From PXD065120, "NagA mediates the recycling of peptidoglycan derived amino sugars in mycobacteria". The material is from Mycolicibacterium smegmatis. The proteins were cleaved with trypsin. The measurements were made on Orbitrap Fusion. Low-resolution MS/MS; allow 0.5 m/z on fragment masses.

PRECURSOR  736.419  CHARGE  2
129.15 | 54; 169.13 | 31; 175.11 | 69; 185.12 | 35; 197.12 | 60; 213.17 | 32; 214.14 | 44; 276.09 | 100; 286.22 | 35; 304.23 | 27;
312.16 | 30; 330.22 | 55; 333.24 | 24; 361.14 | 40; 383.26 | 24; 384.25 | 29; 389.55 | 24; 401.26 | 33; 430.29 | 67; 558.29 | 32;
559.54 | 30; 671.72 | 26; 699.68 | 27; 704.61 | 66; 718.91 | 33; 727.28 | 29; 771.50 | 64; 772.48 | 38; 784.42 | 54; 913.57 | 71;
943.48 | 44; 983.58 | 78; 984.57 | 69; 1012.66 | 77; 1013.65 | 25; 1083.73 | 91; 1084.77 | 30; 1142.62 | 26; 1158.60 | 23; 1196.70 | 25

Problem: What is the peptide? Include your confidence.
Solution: GAM(+15.99)IAVELIKPGTR, 99%

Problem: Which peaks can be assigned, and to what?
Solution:
175.11 → y1
333.24 → y3
430.29 → y4
558.29 → y5
784.42 → y7
913.57 → y8
1012.66 → y9
1083.73 → y10
129.15 → b2
276.09 → b3 or y2
1196.70 → y11 or b12
727.28 → prec-H2O²⁺
1013.65 → y9 13C
1084.77 → y10 13C